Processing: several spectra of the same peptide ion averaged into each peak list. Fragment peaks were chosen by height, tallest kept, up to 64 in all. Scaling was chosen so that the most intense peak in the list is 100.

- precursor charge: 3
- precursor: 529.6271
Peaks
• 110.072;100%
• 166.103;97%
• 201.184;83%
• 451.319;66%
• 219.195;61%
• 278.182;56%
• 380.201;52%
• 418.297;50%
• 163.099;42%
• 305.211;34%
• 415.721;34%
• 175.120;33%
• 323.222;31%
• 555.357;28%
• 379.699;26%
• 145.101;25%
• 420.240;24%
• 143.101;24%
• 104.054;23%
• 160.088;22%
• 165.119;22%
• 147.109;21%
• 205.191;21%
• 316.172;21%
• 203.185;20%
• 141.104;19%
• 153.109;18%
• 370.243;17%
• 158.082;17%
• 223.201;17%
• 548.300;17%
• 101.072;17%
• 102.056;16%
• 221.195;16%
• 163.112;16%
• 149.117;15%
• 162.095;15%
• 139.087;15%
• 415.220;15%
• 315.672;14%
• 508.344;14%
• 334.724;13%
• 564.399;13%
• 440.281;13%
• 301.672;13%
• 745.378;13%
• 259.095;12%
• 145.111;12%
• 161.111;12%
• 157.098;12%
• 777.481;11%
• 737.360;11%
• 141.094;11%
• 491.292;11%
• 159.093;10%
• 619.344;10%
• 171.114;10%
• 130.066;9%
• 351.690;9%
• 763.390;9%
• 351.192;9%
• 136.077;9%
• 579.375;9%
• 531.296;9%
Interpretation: [iTRAQ8plex]-DQAGSMELK[iTRAQ8plex]
Certainty: 0.90
Formula: C53[13C]14H115N17[15N]2O22S | Calculated monoisotopic mass: 1585.8595 Da | Bonds covered: 5 of 8 | Source protein: Sulfate adenylyltransferase subunit 2 (cysD, P21156) | Protein positions: 288-296 | Organism: Escherichia coli
Peak labels: 101.072 -> Q immonium; 102.056 -> E immonium; 104.054 -> M immonium; 305.211 -> whole tag; 420.240 -> b1; 451.319 -> y1; 548.300 -> b2; 564.399 -> y2; 745.378 -> b5-H2O; 763.390 -> b5

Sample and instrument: The origin of the sample is Escherichia coli. Spectra were acquired by HCD fragmentation.